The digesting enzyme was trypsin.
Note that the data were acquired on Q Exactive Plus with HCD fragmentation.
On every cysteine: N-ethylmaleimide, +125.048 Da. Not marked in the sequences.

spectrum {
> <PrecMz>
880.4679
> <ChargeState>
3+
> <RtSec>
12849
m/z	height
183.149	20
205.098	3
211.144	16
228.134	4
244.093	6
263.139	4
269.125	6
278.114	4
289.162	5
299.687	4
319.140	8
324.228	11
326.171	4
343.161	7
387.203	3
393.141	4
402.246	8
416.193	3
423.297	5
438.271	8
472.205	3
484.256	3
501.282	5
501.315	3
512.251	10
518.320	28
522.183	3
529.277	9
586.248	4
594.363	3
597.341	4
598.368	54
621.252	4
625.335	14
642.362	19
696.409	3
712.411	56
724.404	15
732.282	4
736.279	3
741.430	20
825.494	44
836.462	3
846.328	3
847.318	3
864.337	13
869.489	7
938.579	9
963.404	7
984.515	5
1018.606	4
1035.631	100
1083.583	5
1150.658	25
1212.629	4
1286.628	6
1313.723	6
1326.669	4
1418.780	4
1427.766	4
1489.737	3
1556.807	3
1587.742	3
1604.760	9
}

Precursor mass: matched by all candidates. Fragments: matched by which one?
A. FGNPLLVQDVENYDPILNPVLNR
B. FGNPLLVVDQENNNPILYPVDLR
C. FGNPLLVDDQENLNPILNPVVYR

Choice A (FGNPLLVQDVENYDPILNPVLNR). Matches (b and y ions) = 27 for A, 12 for B and 6 for C.

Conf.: high, 99%
Assignments: 183.149 [int. PL-28]; 205.098 [b2]; 211.144 [int. PL]; 228.134 [int. VQ]; 244.093 [int. QD]; 269.125 [int. GNP]; 278.114 [int. NY]; 289.162 [y2]; 299.687 [y5^2]; 319.140 [b3]; 324.228 [int. PLL]; 326.171 [int. DPI]; 343.161 [int. VQD]; 393.141 [int. NYD]; 402.246 [y3]; 416.193 [b4]; 423.297 [int. PLLV]; 438.271 [int. NPLL]; 472.205 [int. QDVE]; 501.282 [a5]; 501.315 [y4]; 512.251 [b5-17]; 518.320 [y9^2]; 522.183 [int. ENYD]; 529.277 [b5]; 598.368 [y5]; 625.335 [b6-17]; 642.362 [b6]; 712.411 [y6]; 724.404 [b7-17]; 741.430 [b7]; 825.494 [y7]; 869.489 [b8]; 938.579 [y8]; 984.515 [b9]; 1018.606 [y9-17]; 1035.631 [y9]; 1083.583 [b10]; 1150.658 [y10]; 1212.629 [b11]; 1313.723 [y11]; 1326.669 [b12]; 1427.766 [y12]; 1489.737 [b13]; 1556.807 [y13]; 1587.742 [b14-17]; 1604.760 [b14]